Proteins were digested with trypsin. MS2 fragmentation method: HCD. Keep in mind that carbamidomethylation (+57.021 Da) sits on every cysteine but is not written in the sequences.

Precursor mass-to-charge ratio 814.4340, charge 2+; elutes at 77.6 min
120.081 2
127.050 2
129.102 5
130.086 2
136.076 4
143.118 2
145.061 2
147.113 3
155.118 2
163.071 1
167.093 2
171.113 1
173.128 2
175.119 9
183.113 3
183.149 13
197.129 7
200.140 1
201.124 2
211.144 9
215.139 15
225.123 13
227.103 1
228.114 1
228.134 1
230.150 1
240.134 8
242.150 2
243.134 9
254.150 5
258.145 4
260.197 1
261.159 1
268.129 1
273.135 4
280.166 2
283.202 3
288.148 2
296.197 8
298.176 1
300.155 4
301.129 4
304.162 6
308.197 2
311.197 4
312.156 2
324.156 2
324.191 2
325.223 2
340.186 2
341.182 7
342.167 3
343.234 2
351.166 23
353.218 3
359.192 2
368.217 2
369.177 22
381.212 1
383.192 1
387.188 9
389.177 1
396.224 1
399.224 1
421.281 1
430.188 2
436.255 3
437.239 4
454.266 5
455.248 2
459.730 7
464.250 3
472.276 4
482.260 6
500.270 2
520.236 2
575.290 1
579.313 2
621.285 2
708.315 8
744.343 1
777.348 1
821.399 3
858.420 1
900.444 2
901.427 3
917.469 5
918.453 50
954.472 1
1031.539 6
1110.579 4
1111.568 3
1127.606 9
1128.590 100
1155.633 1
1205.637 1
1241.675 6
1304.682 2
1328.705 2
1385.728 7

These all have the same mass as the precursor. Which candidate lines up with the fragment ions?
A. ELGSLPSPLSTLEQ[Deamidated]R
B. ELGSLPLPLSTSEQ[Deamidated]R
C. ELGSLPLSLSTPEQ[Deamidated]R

B. Matched b and y ion counts: 11 for A, 17 for B and 13 for C.

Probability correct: 99%
Explained peaks: 175.119 (y1); 304.162 (y2); 520.236 (y4); 621.285 (y5); 708.315 (y6); 821.399 (y7); 918.453 (y8); 459.730 (y8^2+); 1031.539 (y9); 1128.590 (y10); 1241.675 (y11); 1328.705 (y12); 1385.728 (y13); 243.134 (b2); 300.155 (b3); 387.188 (b4); 500.270 (b5); 900.444 (y8-18); 901.427 (y8-17); 1110.579 (y10-18); 1111.568 (y10-17); 225.123 (b2-18); 369.177 (b4-18); 482.260 (b5-18); 579.313 (b6-18); 215.139 (a2); 359.192 (a4); 472.276 (a5); 127.050 (int. GS-18); 143.118 (int. LG-28); 145.061 (int. GS); 171.113 (int. LG); 173.128 (int. SL-28); 183.113 (int. SL-18); 183.149 (int. LP-28); 201.124 (int. SL); 211.144 (int. LP); 240.134 (int. LGS-18); 258.145 (int. LGS); 280.166 (int. SLP-18); 298.176 (int. SLP); 308.197 (int. PLP); 399.224 (int. PLST); 421.281 (int. LPLP)